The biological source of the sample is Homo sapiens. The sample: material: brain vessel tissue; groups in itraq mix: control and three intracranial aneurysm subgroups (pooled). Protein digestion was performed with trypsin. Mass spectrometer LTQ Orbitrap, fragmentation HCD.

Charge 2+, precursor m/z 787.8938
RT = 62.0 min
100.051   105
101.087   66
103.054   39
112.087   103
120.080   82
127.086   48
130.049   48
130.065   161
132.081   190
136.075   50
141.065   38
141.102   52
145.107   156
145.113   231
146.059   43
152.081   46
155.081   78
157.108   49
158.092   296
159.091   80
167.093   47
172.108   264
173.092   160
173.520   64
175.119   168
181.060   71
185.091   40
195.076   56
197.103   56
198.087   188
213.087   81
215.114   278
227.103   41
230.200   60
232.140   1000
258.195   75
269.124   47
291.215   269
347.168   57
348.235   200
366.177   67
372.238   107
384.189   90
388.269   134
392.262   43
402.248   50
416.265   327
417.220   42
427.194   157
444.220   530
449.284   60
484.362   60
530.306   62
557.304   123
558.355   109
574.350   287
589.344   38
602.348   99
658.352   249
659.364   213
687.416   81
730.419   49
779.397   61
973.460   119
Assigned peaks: y1+ +R at 175.119; y2+ +G at 232.140; y3+ +D at 347.168; y4+ +P at 444.220; y5+ +L at 557.304; y6+ +T at 658.352; y9+ +GEE at 973.460; b1+ +[iTRAQ4plex]-I at 258.195; b3+ +TG at 416.265; b4+ +W at 602.348; b5+ +G at 659.364; y1-H2O+ at 157.108; y1-NH3+ at 158.092; y2-NH3+ at 215.114; y4-NH3+ at 427.194; a1+ at 230.200; a3+ at 388.269; a4+ at 574.350; internal PD-CO at 185.091; internal PD at 213.087; imm(R-NH3) at 112.087; imm(W) at 159.091
Peptide call: [iTRAQ4plex]-ITGWGEETLPDGR (secure, 99%)
Chemical formula: C66[13C]3H107N18[15N]O23
Calculated monoisotopic mass: 1573.7858 Da
Share of listed intensity explained: 54%
Cleavages seen: 10 of 12
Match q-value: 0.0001
Protein's organism: Homo sapiens
Stretches of unproven order: T2-G3